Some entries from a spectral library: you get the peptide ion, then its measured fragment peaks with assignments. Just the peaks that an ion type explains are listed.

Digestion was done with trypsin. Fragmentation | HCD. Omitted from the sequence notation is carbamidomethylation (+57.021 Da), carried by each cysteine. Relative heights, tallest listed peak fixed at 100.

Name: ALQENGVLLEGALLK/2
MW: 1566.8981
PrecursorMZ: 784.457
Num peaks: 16
157.134 58 a2
185.129 43 b2
242.152 19 internal GAL
258.108 23 internal EGA
260.197 16 y2
313.190 20 b3
501.340 27 y5
630.391 28 y6
683.388 23 y13-18^2+
743.463 48 y7
856.555 100 y8
955.621 30 y9
1012.650 26 y10
1126.693 49 y11
1237.715 19 y12-18
1255.739 46 y12
Confidence: 99%

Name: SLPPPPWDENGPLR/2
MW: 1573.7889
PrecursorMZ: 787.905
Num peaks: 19
159.092 5 imm. W
167.118 10 internal PP-28
173.129 17 a2
175.119 7 y1
195.114 18 internal PP
201.124 11 b2
395.228 3 b4
542.263 22 y9^2+
590.792 100 y10^2+
639.318 67 y11^2+
685.365 11 y6
687.846 87 y12^2+
800.392 8 y7
986.478 7 y8
1019.485 5 b9
1020.488 5 b9 13C
1083.522 27 y9
1180.578 59 y10
1277.634 31 y11
Confidence: 99%